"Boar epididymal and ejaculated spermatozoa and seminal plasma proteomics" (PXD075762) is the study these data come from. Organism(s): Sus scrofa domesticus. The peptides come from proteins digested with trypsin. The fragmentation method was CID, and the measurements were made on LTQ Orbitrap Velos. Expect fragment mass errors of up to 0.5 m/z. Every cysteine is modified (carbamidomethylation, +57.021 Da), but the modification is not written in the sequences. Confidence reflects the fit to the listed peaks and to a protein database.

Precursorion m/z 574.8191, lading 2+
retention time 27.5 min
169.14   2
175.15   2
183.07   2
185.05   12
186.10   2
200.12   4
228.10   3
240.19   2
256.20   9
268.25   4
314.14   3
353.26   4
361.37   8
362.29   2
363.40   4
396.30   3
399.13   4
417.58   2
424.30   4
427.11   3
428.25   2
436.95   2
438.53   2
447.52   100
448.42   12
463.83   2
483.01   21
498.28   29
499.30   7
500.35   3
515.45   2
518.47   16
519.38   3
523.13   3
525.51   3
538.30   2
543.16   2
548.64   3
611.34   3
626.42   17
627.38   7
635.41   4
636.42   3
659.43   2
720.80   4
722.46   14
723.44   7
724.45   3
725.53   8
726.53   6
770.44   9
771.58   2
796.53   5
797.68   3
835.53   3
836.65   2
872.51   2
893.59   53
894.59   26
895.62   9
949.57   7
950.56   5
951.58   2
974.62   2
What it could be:
* [+42.0106]-AAAPAVKHWR (prob. 99%)
Formula: C53H81N17O12
Monoisotopic mass: 1147.6251 Da
Explained intensity: 70%
Bond coverage: 9 of 9
Observed mass: 1147.624 Da
Residues the ladder does not order: none
Identified fragments: y1 = 175.15, b2 = 185.05, b3 = 256.20, b4 = 353.26, y2 = 361.37, y2 isotope = 362.29, y5++ = 363.40, a5 = 396.30, b5 = 424.30, y7++ = 447.52, y8++ = 483.01, y3 = 498.28, y3 isotope = 499.30, y9++ = 518.47, y4 = 626.42, y4 isotope = 627.38, y5 = 725.53, b8-H2O = 770.44, y6 = 796.53, y6 isotope = 797.68, y7 = 893.59, y7 isotope = 894.59, b9 = 974.62